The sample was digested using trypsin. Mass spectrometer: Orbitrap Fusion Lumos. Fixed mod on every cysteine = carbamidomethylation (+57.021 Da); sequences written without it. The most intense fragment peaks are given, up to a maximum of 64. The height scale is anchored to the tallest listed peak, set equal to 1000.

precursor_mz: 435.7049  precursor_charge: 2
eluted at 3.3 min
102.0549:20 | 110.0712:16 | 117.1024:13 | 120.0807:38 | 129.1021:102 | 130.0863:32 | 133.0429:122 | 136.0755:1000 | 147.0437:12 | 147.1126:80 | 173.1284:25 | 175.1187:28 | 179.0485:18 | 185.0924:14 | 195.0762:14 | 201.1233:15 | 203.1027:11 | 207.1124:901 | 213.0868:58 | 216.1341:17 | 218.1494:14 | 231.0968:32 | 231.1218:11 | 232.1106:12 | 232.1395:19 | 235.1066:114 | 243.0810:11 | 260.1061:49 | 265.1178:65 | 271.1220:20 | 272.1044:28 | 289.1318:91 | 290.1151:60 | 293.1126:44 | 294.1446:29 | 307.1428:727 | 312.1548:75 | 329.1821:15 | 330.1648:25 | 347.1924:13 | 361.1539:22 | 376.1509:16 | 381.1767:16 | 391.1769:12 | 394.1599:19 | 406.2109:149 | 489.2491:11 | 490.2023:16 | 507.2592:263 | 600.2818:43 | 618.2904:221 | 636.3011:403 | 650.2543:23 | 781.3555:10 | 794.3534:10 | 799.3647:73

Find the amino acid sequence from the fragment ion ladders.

Since the precursor at m/z 435.7049 has charge 2+, its neutral mass is 869.395 Da.

y ions in order from the C-terminus, measured from water plus a proton (19.018):
y1 147.1126: +128.0948 = K
y2 307.1428: +160.0302 = C(+57.02)
y3 406.2109: +99.0681 = V
y4 507.2592: +101.0483 = T
y5 636.3011: +129.0419 = E
y6 799.3647: +163.0636 = Y
Mass difference, last y ion to MH+: 71.04 = A

The sequence assigned to this spectrum is AYETVCK, and its computed mass is 869.395 Da.

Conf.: 99%
Fragment ions: 102.0549 = immonium E, 129.1021 = y1-H2O, 130.0863 = y1-NH3, 133.0429 = immonium C(cam), 136.0755 = immonium Y, 147.1126 = y1, 173.1284 = internal-TV-CO, 201.1233 = internal-TV, 203.1027 = internal-ET-CO, 207.1124 = a2, 213.0868 = internal-ET-H2O, 231.0968 = internal-ET, 232.1106 = internal-VC-CO, 235.1066 = b2, 260.1061 = internal-VC, 265.1178 = internal-YE-CO, 289.1318 = y2-H2O, 290.1151 = y2-NH3, 293.1126 = internal-YE, 307.1428 = y2, 312.1548 = internal-ETV-H2O, 330.1648 = internal-ETV, 361.1539 = internal-TVC, 376.1509 = internal-YET-H2O, 391.1769 = y6-H2O²⁺, 394.1599 = internal-YET, 406.2109 = y3, 489.2491 = y4-H2O, 507.2592 = y4, 618.2904 = y5-H2O, 636.3011 = y5, 781.3555 = y6-H2O, 799.3647 = y6